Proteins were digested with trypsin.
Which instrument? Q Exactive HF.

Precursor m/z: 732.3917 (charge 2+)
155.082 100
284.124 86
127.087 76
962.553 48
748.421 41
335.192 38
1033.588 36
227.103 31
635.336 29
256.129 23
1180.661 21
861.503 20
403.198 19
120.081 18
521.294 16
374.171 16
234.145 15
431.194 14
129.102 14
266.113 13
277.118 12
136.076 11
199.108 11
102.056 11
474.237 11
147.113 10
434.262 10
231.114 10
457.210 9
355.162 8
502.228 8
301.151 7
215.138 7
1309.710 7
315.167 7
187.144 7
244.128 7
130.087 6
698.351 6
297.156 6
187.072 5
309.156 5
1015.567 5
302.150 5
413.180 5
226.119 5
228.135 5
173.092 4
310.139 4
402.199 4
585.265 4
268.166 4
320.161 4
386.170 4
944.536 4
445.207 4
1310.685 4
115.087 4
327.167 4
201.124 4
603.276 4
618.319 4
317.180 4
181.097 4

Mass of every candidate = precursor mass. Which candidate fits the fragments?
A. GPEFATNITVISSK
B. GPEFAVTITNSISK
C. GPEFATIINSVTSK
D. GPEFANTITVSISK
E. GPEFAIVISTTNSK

Option: C; peptide: GPEFATIINSVTSK. The counts of b and y ions that match are 13 for A, 11 for B, 17 for C, 11 for D and 10 for E.

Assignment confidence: very strong
Assigned peaks: b2 at 155.082, b3 at 284.124, a2 at 127.087, y9 at 962.553, y7 at 748.421, y3 at 335.192, y10 at 1033.588, int PE at 227.103, y6 at 635.336, a3 at 256.129, y11 at 1180.661, y8 at 861.503, a4 at 403.198, imm. F at 120.081, y5 at 521.294, int PEF at 374.171, y2 at 234.145, b4 at 431.194, y1-H2O at 129.102, b3-H2O at 266.113, int EF at 277.118, int PE-CO at 199.108, imm. E at 102.056, a5 at 474.237, y1 at 147.113, y4 at 434.262, b5 at 502.228, int NSV at 301.151, int TI at 215.138, y12 at 1309.710, int INS at 315.167, int TI-CO at 187.144, y1-NH3 at 130.087, b7-H2O at 698.351, int INS-H2O at 297.156, int FAT-H2O at 302.150, b4-H2O at 413.180, int IN at 228.135, int AT at 173.092, int NSVT at 402.199, b6-H2O at 585.265, int FAT at 320.161, y9-H2O at 944.536, int PEFA at 445.207, int VT at 201.124, b6 at 603.276, y3-H2O at 317.180